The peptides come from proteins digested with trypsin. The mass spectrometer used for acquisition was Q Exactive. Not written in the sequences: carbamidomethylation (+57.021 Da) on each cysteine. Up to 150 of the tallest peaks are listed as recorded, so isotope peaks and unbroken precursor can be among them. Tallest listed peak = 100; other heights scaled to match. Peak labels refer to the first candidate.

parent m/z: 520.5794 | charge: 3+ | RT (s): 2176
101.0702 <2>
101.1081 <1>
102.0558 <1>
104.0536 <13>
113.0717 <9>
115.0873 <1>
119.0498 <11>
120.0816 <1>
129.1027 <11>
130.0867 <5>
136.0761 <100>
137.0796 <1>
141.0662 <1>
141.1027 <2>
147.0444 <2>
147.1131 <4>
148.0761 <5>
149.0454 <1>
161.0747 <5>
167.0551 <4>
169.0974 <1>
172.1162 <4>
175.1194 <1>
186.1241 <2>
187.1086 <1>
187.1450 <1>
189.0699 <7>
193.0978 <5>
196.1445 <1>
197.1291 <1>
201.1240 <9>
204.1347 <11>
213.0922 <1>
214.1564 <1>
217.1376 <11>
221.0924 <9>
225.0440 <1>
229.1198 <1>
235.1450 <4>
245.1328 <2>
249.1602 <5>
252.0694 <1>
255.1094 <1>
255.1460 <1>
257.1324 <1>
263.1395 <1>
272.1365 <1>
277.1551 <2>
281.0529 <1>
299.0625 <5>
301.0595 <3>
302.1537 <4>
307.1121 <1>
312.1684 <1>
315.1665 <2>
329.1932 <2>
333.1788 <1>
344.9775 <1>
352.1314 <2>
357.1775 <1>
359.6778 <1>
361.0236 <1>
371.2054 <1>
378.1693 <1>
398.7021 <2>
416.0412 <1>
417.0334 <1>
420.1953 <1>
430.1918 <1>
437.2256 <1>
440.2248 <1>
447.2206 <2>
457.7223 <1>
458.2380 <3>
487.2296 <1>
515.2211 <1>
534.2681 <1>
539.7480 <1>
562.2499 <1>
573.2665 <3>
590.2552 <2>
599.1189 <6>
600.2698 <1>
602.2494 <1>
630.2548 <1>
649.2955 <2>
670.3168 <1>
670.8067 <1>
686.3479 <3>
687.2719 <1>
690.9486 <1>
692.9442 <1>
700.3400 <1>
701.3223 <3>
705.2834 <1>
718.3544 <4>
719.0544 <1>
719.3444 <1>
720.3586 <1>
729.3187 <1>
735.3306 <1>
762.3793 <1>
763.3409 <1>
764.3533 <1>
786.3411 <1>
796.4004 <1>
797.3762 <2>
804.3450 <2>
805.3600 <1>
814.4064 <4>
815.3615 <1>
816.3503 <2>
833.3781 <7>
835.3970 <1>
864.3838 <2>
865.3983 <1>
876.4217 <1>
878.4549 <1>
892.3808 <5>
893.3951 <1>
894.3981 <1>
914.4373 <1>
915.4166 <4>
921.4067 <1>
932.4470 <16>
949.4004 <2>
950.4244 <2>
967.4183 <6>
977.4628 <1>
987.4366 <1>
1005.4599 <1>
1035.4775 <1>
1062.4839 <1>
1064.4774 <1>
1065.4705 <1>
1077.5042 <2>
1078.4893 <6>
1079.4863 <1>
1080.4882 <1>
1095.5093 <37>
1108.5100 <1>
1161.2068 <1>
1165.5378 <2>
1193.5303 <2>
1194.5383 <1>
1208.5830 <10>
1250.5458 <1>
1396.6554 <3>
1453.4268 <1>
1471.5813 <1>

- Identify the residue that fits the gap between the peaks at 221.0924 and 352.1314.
  The peaks are 131.0390 apart, matching methionine (M) with residue mass 131.0405.

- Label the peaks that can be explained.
  y1 +K = 147.11 | y2 +G = 204.13 | y3 +E = 333.18 | y4 +N = 447.22 | y5 +D = 562.25 | y6 +R = 718.35 | y6^2 = 359.68 | y7 +D = 833.38 | y8 +V = 932.45 | y9 +Y = 1095.51 | y10 +I = 1208.58 | y11^2 +M = 670.32 | y12 +G = 1396.66 | b2 +YG = 221.09 | b3 +M = 352.13 | y1-18 = 129.10 | y1-17 = 130.09 | y2-18 = 186.12 | y2-17 = 187.11 | y3-18 = 315.17 | y4-17 = 430.19 | y6-18 = 700.34 | y6-17 = 701.32 | y7-18 = 815.36 | y7-17 = 816.35 | y8-18 = 914.44 | y8-17 = 915.42 | y8-18^2 = 457.72 | y9-18 = 1077.50 | y9-17 = 1078.49 | y9-17^2 = 539.75 | a2 = 193.10 | int. GM-28 = 161.07 | int. GM = 189.07 | int. MI-28 = 217.14 | int. YV-28 = 235.15 | int. MI = 245.13 | int. IY-28 = 249.16 | int. YV = 263.14 | int. DR = 272.14 | int. IY = 277.16 | int. GMI = 302.15 | int. VDR = 371.21 | int. YVD = 378.17 | int. RDNE = 515.22 | int. YVDR = 534.27 | immonium K = 101.11 | immonium E = 102.06 | immonium M = 104.05 | immonium Y = 136.08 | immonium Y isotope = 137.08 | y9-17 isotope = 1079.49

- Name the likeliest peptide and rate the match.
  YGMIYVDRDNEGK
Est. probability: 99%